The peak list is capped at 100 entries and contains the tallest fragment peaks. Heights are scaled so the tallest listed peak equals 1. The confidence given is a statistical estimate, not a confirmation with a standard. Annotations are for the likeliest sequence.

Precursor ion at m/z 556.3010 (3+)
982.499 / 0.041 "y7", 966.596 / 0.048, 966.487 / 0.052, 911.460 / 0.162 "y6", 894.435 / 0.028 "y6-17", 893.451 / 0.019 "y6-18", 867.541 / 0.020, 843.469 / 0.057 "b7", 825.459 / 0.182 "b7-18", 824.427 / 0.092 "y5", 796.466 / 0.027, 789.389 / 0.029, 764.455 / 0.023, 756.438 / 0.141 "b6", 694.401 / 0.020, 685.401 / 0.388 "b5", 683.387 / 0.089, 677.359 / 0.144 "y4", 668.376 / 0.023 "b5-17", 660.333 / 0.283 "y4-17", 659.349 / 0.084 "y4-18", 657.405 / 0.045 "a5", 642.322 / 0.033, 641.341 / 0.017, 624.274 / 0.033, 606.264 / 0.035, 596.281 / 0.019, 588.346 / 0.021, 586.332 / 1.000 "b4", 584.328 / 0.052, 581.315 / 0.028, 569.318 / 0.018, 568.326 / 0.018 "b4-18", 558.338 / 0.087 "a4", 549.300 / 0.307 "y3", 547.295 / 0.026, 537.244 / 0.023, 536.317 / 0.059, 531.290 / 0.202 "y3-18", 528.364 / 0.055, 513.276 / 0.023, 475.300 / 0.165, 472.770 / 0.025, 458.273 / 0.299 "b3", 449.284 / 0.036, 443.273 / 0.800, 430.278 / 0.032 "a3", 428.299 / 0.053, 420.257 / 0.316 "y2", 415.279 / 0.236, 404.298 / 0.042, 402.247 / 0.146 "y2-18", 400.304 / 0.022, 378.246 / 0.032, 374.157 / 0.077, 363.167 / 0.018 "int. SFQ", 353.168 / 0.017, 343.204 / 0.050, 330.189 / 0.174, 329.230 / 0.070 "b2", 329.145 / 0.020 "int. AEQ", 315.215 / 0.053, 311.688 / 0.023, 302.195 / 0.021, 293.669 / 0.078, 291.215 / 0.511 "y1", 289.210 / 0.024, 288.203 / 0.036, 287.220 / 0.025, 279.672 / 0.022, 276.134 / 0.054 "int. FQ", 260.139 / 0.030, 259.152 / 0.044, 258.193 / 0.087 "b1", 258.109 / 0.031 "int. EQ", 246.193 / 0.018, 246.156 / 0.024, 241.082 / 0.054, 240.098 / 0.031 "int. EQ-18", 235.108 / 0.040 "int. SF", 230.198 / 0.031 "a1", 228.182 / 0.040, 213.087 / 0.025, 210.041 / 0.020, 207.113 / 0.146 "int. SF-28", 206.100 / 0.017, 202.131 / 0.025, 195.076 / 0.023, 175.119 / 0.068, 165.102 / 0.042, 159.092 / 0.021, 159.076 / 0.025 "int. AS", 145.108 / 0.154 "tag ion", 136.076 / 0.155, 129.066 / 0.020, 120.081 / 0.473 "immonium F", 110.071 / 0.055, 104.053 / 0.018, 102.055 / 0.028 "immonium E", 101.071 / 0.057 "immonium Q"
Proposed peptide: (itraq4)-IAEQVASFQEEK(itraq4) (99%)
Modified residues: an iTRAQ 4-plex tag on the N-terminus and an iTRAQ 4-plex tag on K12
Elemental formula: C68[13C]6H119N17[15N]2O24
Monoisotopic mass: 1665.8817 Da
Share of listed intensity explained: 63%
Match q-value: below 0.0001
Source protein: Catenin alpha-1 (Ctnna1, P26231)
Location: 684-695
Organism: Mus musculus

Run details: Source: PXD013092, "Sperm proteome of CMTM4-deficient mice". The sample originates from Mus musculus. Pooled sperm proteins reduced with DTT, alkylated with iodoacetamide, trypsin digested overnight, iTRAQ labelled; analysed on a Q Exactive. The sample: material: sperm; itraq mix: Cmtm4 knockout and wild type. Protein cleavage by trypsin. What were the spectra measured on? Q Exactive.